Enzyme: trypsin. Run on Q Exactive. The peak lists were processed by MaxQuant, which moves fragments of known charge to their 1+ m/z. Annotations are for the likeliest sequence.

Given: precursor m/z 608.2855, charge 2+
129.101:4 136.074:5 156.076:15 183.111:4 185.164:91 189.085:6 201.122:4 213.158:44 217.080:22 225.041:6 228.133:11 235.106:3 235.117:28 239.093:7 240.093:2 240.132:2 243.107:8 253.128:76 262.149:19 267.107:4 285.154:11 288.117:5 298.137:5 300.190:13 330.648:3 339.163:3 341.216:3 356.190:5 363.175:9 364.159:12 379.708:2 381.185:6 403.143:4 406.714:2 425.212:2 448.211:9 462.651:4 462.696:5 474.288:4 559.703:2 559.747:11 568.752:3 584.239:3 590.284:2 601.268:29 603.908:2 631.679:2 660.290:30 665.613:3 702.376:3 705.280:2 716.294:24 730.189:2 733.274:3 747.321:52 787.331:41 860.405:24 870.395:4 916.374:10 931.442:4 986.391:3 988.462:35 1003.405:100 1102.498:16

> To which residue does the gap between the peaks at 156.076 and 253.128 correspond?
Observed difference: 97.052. Matching residue: proline (P). Residue mass: 97.053.

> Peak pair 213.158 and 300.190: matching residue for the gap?
A residue mass of 87.032, that of serine (S), matches the observed gap of 87.032.

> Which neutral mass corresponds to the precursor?
1214.556 Da, obtained as 2 × (m/z − 1.00728).

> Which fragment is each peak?
y9 at 1003.405, a2 at 185.164, y2 at 253.128, b2 at 213.158, y7 at 787.331, y5 at 601.268, y2-H2O at 235.117, y6 at 716.294, SE internal at 217.080, y1 at 156.076, b3 at 300.190, y3-NH3 at 364.159, y8 at 916.374, y3-H2O at 363.175, SE-CO internal at 189.085, y3 at 381.185, SEA internal at 288.117, imm. Y at 136.074, SEAD internal at 403.143, y5-NH3 at 584.239

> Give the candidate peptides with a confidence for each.
IVSEADGYQPH
Confidence in the match: 0.99

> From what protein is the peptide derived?
Phragmoplastin DRP1E (DRP1E, Q9FNX5), residues 395 to 405; it is shared, with other genes numbering 2.